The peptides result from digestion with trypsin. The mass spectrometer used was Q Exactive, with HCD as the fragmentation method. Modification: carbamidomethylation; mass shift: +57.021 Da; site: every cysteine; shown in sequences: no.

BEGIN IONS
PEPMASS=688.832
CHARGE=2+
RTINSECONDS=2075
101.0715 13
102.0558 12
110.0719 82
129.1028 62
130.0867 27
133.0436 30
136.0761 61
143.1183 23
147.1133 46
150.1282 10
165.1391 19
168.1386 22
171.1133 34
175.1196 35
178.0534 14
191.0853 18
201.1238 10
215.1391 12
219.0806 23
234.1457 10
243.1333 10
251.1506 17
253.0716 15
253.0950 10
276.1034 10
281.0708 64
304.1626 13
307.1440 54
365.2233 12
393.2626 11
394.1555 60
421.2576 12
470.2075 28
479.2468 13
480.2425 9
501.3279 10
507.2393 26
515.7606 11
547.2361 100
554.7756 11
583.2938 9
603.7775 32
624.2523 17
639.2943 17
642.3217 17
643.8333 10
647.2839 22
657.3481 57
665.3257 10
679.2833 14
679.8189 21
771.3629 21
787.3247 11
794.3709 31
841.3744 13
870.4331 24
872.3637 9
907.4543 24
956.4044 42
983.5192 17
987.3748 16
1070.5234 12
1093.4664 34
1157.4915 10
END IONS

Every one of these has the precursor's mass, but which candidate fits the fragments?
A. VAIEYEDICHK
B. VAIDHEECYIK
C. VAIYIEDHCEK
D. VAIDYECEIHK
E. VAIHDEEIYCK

E. The matched b and y ions number 6 for A, 10 for B, 6 for C, 6 for D and 16 for E.

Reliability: very strong
Assignments: 147.1133 [y1], 307.1440 [y2], 470.2075 [y3], 583.2938 [y4], 841.3744 [y6], 956.4044 [y7], 1093.4664 [y8], 547.2361 [y8++], 603.7775 [y9++], 639.2943 [y10++], 171.1133 [b2], 421.2576 [b4], 665.3257 [b6], 794.3709 [b7], 907.4543 [b8], 1070.5234 [b9], 129.1028 [y1-H2O], 130.0867 [y1-NH3], 143.1183 [a2], 393.2626 [a4], 215.1391 [int(EI-CO)], 243.1333 [int(EI)], 251.1506 [int(IH)], 253.0950 [int(HD)], 102.0558 [E immonium], 110.0719 [H immonium], 133.0436 [C(cam) immonium], 136.0761 [Y immonium]